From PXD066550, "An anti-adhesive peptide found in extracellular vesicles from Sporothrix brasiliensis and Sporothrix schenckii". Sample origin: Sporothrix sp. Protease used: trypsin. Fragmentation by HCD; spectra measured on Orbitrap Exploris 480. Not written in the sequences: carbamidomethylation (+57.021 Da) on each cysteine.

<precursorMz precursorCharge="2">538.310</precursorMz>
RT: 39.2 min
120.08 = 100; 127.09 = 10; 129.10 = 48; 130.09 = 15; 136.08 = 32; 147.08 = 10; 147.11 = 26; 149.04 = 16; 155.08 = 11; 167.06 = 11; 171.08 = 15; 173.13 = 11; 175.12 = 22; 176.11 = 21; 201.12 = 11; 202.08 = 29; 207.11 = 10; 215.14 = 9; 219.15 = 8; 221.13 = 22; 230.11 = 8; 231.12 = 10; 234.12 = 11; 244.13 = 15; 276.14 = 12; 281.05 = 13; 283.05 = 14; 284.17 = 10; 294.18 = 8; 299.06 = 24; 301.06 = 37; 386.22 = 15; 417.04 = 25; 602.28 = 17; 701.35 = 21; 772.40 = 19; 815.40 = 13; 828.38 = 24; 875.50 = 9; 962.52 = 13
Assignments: 175.12 (y1 +R), 875.50 (y8), 962.52 (y9 +S), 201.12 (b2 +IS), 173.13 (a2)
Interpretation: ISGQLSTITR
Estimated confidence: very likely, 90%
Lower-ranked matches: n/a
Molecular formula: C45H82N14O16
Monoisotopic mass: 1074.6033 Da
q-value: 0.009
Observed mass: 1074.605 Da
Residues the ladder does not order: G3-T9